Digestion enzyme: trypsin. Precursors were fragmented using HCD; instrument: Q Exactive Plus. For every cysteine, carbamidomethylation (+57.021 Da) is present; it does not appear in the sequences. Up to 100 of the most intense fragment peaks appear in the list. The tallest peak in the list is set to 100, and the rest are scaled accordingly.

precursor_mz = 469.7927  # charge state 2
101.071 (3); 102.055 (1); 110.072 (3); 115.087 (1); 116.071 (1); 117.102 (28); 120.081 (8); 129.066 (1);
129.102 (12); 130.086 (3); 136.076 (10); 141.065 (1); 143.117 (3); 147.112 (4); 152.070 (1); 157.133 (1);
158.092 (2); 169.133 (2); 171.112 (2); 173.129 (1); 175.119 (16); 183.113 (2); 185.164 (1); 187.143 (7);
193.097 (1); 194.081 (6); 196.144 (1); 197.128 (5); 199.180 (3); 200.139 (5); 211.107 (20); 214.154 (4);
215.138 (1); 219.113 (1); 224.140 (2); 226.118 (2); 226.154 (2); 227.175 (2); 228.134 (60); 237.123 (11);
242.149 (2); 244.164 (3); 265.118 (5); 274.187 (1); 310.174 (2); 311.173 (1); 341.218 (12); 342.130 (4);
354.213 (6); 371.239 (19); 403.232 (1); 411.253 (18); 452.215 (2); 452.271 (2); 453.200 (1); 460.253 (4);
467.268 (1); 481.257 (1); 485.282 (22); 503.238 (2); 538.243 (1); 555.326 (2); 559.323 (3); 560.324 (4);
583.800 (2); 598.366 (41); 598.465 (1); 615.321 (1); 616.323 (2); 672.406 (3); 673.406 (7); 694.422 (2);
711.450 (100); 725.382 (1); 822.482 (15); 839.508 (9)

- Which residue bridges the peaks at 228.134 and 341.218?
  That is a gap of 113.084, so it matches leucine or isoleucine (L/I) (residue mass 113.084).

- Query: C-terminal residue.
  That is arginine (R).

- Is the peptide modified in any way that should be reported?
  None to report.

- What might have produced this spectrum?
  VQLLNPVR (0.99)

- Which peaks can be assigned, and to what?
  101.071 Imm-Q; 158.092 y1-NH3; 169.133 int. PV-CO; 175.119 y1; 197.128 int. PV; 199.180 int. LL-CO; 200.139 a2; 211.107 b2-NH3; 214.154 int. QL-CO; 227.175 int. LL; 228.134 b2; 242.149 int. QL; 274.187 y2; 311.173 int. NPV; 341.218 b3; 354.213 y3-NH3; 371.239 y3; 467.268 y4-H2O; 485.282 y4; 598.366 y5; 694.422 y6-NH3; 711.450 y6; 822.482 y7-NH3; 839.508 y7